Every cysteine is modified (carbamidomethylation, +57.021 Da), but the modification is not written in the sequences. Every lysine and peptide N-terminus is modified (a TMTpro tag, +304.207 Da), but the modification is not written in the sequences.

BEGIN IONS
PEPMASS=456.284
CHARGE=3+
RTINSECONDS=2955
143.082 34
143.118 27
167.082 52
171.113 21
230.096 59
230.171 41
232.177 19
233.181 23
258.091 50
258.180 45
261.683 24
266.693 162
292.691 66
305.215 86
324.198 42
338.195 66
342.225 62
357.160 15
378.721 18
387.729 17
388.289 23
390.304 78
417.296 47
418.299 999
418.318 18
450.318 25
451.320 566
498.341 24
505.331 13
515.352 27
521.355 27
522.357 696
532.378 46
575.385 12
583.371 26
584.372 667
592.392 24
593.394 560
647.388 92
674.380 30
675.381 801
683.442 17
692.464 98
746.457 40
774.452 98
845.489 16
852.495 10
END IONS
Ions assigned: 451.320 y1 +K, 522.357 y2 +A, 261.683 y2++, 593.394 y3 +A, 692.464 y4 +V, 852.495 y5 +C, 418.299 b1 +L, 515.352 b2 +P, 675.381 b3 +C, 774.452 b4 +V, 845.489 b5 +A, 505.331 y2-NH3, 575.385 y3-H2O, 390.304 a1, 647.388 a3, 746.457 a4, 143.082 AA internal, 143.118 VA-CO internal, 171.113 VA internal, 230.096 PC-CO internal, 258.091 PC internal, 357.160 PCV internal, 305.215 cleaved tag
Peptide: LPCVAAK
Match probability: 0.99
Other candidates: nothing close
Molecular formula: C49[13C]14H109N11[15N]4O15S
Theoretical neutral mass: 1365.8299 Da
Measured neutral mass: 1365.830 Da
Order taken from the database: none

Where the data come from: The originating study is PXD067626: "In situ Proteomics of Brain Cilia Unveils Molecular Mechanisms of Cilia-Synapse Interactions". Species of origin: Mus musculus. Sample details: extract: streptavidin-enriched biotinylated proteins; fraction: fraction 10. The peptides result from digestion with trypsin. Precursors were fragmented using HCD.